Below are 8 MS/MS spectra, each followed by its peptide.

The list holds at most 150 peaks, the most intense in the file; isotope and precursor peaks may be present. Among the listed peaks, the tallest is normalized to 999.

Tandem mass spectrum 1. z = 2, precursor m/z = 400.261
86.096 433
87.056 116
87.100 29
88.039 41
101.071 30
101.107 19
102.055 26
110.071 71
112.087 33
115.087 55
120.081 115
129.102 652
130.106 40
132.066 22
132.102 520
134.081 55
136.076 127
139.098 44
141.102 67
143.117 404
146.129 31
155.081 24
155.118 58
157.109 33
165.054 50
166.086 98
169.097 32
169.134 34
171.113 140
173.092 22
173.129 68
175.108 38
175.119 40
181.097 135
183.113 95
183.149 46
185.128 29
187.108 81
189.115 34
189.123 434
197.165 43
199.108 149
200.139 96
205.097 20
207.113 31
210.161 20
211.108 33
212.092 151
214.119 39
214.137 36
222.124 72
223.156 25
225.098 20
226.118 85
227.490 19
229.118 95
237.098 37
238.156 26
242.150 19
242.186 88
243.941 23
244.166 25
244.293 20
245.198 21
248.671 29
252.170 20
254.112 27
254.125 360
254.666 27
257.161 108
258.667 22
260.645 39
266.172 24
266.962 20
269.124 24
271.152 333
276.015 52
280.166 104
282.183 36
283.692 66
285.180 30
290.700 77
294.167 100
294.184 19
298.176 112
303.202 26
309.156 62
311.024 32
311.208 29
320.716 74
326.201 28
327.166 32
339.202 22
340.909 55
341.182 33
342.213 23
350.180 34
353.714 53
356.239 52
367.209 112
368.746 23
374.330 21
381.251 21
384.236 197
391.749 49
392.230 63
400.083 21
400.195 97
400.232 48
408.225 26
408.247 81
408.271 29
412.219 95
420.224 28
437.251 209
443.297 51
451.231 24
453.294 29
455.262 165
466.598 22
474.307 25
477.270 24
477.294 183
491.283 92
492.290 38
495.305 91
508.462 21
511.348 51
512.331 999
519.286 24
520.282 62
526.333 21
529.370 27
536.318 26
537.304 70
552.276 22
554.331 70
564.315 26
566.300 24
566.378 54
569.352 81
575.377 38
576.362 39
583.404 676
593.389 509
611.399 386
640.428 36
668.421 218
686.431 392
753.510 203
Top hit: NRLKVGL, probability 98%
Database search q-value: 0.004
Observed mass: 798.507 Da
Ion assignments: 512.331 (b4) | 583.404 (a5) | 132.102 (y1) | 593.389 (b5-H2O) | 189.123 (y2) | 86.096 (Imm-L/I) | 611.399 (b5) | 254.125 (b2-NH3) | 271.152 (b2) | 668.421 (b6) | 384.236 (b3) | 171.113 (y2-H2O) | 87.056 (a1) | 367.209 (b3-NH3) | 495.305 (b4-NH3) | 356.239 (a3) | 391.749 (prec-NH3++) | 640.428 (a6) | 112.087 (Imm-R-NH3) | 87.100 (Imm-L/I 13C) | 326.201 (b6-NH3++) | 529.370 (y5) | 101.107 (Imm-K)

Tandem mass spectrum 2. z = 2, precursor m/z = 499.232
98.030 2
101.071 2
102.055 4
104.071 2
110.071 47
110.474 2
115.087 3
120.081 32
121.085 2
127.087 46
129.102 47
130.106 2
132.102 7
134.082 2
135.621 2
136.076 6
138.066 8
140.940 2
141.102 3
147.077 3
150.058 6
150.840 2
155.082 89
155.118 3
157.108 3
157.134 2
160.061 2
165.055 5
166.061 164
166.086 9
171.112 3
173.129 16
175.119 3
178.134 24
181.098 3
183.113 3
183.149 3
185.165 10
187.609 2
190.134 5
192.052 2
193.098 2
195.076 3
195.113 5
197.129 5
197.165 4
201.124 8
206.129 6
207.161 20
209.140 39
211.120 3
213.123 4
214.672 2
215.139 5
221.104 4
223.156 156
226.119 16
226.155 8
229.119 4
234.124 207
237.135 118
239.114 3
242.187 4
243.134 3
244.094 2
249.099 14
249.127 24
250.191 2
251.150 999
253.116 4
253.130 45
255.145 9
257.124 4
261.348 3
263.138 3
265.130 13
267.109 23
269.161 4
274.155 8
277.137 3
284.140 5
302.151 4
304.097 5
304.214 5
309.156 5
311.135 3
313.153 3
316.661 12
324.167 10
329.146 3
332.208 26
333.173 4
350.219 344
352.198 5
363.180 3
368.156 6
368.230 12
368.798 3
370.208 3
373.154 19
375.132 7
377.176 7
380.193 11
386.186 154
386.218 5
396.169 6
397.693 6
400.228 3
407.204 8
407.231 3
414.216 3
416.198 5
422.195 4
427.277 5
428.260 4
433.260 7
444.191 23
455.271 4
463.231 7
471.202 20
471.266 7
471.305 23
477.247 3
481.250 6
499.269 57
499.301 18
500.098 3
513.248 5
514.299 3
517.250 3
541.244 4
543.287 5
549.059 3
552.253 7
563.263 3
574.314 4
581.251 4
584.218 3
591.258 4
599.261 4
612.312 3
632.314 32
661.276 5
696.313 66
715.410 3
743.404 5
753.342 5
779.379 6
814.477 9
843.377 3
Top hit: GPFPQM[+15.9949]APH, probability 90%
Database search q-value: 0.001
Taxon: Caenorhabditis elegans
Observed mass: 996.449 Da
Ion assignments: 155.082 (b2) | 696.313 (y6) | 110.071 (Imm-H) | 127.087 (a2) | 253.130 (y2) | 632.314 (y6-CH4SO) | 120.081 (Imm-F) | 471.202 (y4) | 324.167 (y3) | 274.155 (a3) | 138.066 (y1-H2O) | 407.204 (y4-CH4SO) | 779.379 (y7-CH4SO) | 284.140 (b3-H2O) | 302.151 (b3) | 599.261 (y5) | 422.195 (y7++) | 843.377 (y7) | 101.071 (Imm-Q) | 121.085 (Imm-F 13C)

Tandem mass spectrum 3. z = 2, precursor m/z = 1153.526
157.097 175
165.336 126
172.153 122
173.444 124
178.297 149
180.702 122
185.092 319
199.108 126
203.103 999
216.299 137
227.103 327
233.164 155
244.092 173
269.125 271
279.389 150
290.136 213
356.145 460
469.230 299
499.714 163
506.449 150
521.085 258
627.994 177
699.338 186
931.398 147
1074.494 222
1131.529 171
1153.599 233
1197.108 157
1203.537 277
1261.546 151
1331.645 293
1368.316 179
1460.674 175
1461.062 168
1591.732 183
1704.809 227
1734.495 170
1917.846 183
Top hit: NATADEIMESIRVNEDEVSPS, probability 90%
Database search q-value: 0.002
Taxon: Caenorhabditis elegans
Observed mass: 2305.037 Da
Ion assignments: 203.103 (y2) | 185.092 (y2-H2O) | 1331.645 (b12) | 269.125 (b3-H2O) | 1704.809 (y15) | 290.136 (y3) | 1917.846 (b17) | 1591.732 (y14) | 1460.674 (y13) | 1131.529 (y10)

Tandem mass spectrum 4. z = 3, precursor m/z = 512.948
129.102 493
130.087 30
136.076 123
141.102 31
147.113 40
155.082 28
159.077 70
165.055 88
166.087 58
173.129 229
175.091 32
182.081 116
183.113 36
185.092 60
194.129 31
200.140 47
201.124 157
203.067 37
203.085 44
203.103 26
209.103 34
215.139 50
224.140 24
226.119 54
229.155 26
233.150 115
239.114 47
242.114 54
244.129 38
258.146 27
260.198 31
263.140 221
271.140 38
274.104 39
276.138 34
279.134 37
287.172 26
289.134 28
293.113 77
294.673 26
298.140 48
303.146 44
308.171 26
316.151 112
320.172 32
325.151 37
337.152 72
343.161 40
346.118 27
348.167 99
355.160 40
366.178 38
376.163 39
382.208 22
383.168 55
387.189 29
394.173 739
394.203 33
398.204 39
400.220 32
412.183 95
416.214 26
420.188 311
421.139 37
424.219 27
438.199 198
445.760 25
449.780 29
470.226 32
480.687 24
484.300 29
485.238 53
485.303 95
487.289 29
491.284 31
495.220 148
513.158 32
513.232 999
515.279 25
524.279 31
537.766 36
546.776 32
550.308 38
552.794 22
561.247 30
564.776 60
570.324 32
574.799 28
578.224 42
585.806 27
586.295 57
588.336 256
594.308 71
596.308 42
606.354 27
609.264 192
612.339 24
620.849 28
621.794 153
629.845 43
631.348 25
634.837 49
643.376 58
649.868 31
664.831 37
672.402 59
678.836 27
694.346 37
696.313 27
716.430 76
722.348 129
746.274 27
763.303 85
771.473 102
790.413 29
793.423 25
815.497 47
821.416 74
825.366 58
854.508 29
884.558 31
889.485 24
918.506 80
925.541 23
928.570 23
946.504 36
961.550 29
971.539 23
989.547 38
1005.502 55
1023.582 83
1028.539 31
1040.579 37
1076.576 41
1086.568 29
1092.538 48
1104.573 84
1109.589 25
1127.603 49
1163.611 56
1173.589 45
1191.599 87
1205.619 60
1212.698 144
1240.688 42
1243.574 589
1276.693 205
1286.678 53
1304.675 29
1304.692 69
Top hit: ISDAM[+15.9949]KKVGTTGVIT, probability 85%
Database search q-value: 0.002
Taxon: Caenorhabditis elegans
Observed mass: 1535.822 Da
Ion assignments: 173.129 (a2) | 1276.693 (a13) | 201.124 (b2) | 233.150 (y2) | 316.151 (b3) | 918.506 (a9) | 594.308 (b12-H2O++) | 1304.692 (b13) | 1205.619 (b12) | 1286.678 (b13-H2O) | 215.139 (y2-H2O) | 298.140 (b3-H2O) | 1240.688 (b13-CH4SO) | 183.113 (b2-H2O) | 946.504 (b9) | 470.226 (b5-CH4SO) | 524.279 (b10++) | 387.189 (b4) | 790.413 (b7) | 574.799 (b11++) | 515.279 (b10-H2O++) | 889.485 (b8)

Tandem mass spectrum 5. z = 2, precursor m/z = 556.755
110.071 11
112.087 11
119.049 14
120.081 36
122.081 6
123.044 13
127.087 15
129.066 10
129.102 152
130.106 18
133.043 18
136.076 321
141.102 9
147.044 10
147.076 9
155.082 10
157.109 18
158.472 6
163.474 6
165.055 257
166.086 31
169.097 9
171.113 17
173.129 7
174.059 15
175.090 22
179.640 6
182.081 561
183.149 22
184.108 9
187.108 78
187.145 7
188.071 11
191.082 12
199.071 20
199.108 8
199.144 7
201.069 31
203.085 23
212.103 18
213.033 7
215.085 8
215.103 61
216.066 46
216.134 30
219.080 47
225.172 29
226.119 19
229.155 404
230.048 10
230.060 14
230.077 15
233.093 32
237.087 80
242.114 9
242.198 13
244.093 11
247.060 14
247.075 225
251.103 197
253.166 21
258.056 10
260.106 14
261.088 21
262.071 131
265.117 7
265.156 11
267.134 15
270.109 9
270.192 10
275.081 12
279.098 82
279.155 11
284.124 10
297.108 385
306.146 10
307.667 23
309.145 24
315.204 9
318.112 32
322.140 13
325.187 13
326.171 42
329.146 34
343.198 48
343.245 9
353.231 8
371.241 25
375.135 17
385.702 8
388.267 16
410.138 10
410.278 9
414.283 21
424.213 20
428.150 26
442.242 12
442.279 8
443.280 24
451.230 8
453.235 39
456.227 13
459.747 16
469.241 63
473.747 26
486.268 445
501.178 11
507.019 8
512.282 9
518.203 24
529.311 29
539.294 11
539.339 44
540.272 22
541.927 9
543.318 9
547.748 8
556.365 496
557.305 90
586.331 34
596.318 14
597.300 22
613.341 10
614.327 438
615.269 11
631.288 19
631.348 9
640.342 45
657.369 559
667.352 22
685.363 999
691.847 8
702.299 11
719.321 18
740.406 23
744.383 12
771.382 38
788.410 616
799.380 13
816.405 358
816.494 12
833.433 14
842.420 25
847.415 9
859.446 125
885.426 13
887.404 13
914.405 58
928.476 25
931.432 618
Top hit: RLTDAGAMDY, probability 99%
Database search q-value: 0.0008
Taxon: Caenorhabditis elegans
Observed mass: 1111.495 Da
Ion assignments: 685.363 (b7) | 931.432 (b9) | 788.410 (a8) | 182.081 (y1) | 657.369 (a7) | 486.268 (b4) | 614.327 (b6) | 297.108 (y2) | 816.405 (b8) | 136.076 (Imm-Y) | 247.075 (int. MD) | 279.098 (y2-H2O) | 469.241 (b4-NH3) | 914.405 (b9-NH3) | 219.080 (int. MD-CO) | 586.331 (a6) | 318.112 (int. AMD) | 428.150 (y3) | 371.241 (b3) | 203.085 (int. AM) | 307.667 (b6++) | 175.090 (int. AM-CO) | 667.352 (b7-H2O) | 597.300 (b6-NH3) | 253.166 (b2-NH3) | 375.135 (int. GAMD) | 260.106 (int. GAM) | 596.318 (b6-H2O) | 799.380 (b8-NH3) | 242.198 (a2) | 279.155 (b5++) | 112.087 (Imm-R-NH3) | 244.093 (int. DAG) | 539.294 (b5-H2O) | 410.138 (y3-H2O) | 129.066 (int. AG) | 270.192 (b2) | 343.245 (a3) | 547.748 (prec-H2O++) | 353.231 (b3-H2O)

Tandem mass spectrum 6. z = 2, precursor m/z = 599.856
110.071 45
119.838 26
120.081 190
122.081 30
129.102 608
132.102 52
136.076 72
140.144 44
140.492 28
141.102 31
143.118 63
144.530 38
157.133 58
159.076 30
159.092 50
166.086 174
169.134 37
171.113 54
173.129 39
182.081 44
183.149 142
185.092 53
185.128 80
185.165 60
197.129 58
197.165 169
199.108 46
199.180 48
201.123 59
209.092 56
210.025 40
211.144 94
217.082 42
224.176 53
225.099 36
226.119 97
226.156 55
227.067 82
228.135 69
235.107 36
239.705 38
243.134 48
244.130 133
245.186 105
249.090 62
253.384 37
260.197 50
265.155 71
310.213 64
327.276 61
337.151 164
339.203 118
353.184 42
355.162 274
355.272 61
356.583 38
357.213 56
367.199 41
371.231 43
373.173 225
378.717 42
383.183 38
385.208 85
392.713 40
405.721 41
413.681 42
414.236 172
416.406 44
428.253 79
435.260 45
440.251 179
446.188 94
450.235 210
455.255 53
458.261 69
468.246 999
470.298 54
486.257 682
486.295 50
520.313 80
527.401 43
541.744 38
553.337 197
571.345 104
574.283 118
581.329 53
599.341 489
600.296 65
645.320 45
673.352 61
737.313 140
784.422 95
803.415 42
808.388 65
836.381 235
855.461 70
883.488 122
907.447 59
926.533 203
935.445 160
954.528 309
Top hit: KDSDKPIVAIL, probability 90%
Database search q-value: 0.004
Taxon: Caenorhabditis elegans
Observed mass: 1197.697 Da
Ion assignments: 954.528 (b9) | 926.533 (a9) | 244.130 (b2) | 883.488 (b8) | 574.283 (b5) | 245.186 (y2) | 226.119 (b2-H2O) | 784.422 (b7) | 446.188 (b4) | 132.102 (y1) | 392.713 (b7++)

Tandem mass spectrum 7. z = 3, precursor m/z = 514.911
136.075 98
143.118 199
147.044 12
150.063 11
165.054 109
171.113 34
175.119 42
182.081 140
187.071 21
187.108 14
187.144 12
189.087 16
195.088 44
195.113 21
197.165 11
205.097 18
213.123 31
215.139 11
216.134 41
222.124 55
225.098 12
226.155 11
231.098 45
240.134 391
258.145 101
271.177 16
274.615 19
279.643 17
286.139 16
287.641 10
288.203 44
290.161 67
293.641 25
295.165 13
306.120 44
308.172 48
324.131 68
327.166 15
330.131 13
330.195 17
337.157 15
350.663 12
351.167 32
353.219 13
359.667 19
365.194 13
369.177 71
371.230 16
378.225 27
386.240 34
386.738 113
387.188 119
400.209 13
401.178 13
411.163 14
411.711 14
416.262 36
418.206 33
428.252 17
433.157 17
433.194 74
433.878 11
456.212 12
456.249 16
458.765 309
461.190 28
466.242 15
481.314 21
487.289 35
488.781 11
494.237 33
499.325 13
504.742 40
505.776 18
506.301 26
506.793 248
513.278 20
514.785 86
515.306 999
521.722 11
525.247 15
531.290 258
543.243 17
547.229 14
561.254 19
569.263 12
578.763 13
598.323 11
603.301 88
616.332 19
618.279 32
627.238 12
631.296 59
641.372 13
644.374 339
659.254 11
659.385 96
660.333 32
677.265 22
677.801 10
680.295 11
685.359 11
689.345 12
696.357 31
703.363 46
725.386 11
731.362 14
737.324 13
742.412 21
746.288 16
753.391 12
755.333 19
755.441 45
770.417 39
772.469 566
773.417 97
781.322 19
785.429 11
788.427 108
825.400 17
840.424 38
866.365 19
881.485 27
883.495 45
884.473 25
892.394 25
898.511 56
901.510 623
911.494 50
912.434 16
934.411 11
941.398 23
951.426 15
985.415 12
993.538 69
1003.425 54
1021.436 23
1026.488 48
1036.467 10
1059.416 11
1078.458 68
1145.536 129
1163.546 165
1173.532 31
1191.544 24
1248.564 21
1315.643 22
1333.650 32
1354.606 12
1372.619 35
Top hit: GIHGEHSESKEGIY, probability 90%
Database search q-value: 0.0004
Taxon: Caenorhabditis elegans
Observed mass: 1541.711 Da
Ion assignments: 143.118 (a2) | 1163.546 (a11) | 182.081 (y1) | 136.075 (Imm-Y) | 603.301 (a6) | 290.161 (b3-H2O) | 631.296 (b6) | 308.172 (b3) | 1372.619 (y12) | 171.113 (b2) | 494.237 (b5) | 618.279 (y11++) | 696.357 (y6) | 1173.532 (b11-H2O) | 1191.544 (b11) | 1248.564 (b12) | 359.667 (b7++) | 825.400 (y7) | 912.434 (y8) | 466.242 (a5) | 525.247 (y9++) | 365.194 (b4) | 295.165 (y2) | 1354.606 (y12-H2O) | 350.663 (b7-H2O++) | 934.411 (b9) | 677.801 (y12-H2O++)

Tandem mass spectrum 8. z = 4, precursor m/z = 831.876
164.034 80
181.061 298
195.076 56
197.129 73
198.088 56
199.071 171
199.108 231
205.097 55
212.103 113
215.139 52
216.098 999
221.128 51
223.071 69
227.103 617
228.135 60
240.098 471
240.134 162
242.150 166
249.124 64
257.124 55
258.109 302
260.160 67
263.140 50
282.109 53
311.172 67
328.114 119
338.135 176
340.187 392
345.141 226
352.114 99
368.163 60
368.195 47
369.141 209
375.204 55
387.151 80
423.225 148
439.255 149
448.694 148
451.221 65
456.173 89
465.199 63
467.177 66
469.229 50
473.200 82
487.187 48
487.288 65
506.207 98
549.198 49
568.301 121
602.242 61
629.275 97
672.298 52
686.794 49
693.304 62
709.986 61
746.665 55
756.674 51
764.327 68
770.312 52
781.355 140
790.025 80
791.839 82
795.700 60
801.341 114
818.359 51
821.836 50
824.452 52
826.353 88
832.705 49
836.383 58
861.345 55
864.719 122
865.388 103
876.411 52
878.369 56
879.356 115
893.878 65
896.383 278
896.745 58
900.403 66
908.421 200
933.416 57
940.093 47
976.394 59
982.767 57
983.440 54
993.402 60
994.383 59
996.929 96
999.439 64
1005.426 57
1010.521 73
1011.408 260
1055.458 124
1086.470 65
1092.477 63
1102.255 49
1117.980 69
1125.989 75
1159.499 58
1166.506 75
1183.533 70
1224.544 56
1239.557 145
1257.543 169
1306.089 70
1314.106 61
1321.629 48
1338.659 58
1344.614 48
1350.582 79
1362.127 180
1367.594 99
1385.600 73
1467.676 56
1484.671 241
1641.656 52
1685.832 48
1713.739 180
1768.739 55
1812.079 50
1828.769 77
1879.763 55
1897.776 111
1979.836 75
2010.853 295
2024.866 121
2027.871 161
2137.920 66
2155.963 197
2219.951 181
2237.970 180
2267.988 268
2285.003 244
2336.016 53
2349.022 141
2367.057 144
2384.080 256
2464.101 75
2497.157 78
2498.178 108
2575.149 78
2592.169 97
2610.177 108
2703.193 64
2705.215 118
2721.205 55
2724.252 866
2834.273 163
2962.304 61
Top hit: SQEQEPEIVEKQADNDVQFVDDQQVGAQL + a calcium ion in place of two protons (+37.947 Da) (site open), probability 90%
Taxon: Caenorhabditis elegans
Observed mass: 3323.475 Da
Ion assignments: 216.098 (b2) | 340.187 (int. PEI) | 2010.853 (y18-NH3) | 896.383 (y8) | 2267.988 (y20-NH3) | 1011.408 (y9) | 2384.080 (y21) | 2285.003 (y20) | 1484.671 (y13) | 345.141 (b3) | 369.141 (int. EQE-H2O) | 2155.963 (y19) | 1713.739 (y15) | 1362.127 (y24++) | 199.071 (b2-NH3) | 1257.543 (y11) | 242.150 (y2-H2O) | 2834.273 (y25-H2O) | 2027.871 (y18) | 439.255 (int. PEIV) | 2367.057 (y21-NH3) | 568.301 (int. PEIVE) | 328.114 (b3-NH3) | 879.356 (y8-NH3) | 2498.178 (y22 13C) | 1367.594 (y12-H2O) | 456.173 (b4-NH3) | 473.200 (b4) | 387.151 (int. EQE) | 2497.157 (y22) | 1828.769 (y16) | 1385.600 (y12) | 1183.533 (y21-H2O++) | 260.160 (y2) | 487.288 (y5) | 602.242 (b5) | 228.135 (int. VGA) | 993.402 (y9-H2O) | 994.383 (y9-NH3) | 198.088 (b2-H2O) | 878.369 (y8-H2O) | 375.204 (int. VQF) | 257.124 (int. GAQ) | 469.229 (int. EPEI)

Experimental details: The origin of the sample is Caenorhabditis elegans. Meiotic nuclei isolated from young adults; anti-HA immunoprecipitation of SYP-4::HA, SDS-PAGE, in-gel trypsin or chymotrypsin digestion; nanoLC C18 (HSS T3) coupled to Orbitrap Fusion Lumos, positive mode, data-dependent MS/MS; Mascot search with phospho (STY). Digestion: chymotrypsin.